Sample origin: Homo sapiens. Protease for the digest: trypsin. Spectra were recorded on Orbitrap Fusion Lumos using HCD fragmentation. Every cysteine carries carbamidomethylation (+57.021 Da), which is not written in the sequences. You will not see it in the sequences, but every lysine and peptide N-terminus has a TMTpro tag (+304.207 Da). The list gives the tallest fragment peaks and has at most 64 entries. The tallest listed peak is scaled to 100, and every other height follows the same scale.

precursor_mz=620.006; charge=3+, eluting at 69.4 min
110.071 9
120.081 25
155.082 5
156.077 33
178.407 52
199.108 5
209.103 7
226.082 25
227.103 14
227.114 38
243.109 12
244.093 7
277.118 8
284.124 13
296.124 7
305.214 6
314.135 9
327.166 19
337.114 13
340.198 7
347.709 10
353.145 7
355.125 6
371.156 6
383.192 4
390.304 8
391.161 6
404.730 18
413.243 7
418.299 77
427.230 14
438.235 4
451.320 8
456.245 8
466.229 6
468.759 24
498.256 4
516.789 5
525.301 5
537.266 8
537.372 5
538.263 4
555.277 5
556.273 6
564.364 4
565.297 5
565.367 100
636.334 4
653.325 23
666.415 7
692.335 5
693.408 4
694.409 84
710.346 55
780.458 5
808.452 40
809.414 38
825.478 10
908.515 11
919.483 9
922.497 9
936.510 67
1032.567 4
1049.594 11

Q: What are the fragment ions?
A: 110.071: immonium H | 120.081: immonium F | 155.082: int(GP) | 156.077: y1 | 199.108: int(PE-CO) | 209.103: y2-H2O | 226.082: int(EN-H2O) | 227.103: int(PE) | 227.114: y2 | 243.109: int(NQ) | 244.093: int(EN) | 277.118: int(FE) | 284.124: int(GPE) | 296.124: int(PES-H2O) | 305.214: intact tag | 314.135: int(PES) | 327.166: y6^2 | 340.198: y3 | 371.156: int(GPES) | 383.192: int(VGPE) | 390.304: a1 | 391.161: int(FEN) | 418.299: b1 | 427.230: y4 | 498.256: int(PESIA) | 537.372: a2 | 538.263: y5-H2O | 556.273: y5 | 565.367: b2 | 653.325: y6 | 666.415: a3 | 692.335: y7-H2O | 694.409: b3 | 710.346: y7 | 780.458: a4 | 808.452: b4 | 809.414: y8 | 908.515: a5 | 919.483: b5-NH3 | 922.497: y9 | 936.510: b5 | 1032.567: b6-NH3 | 1049.594: b6

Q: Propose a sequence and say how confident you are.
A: {"LFENQLVGPESIAH": "99%"}

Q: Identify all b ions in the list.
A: b1, b2, b3, b4, b5 and b6.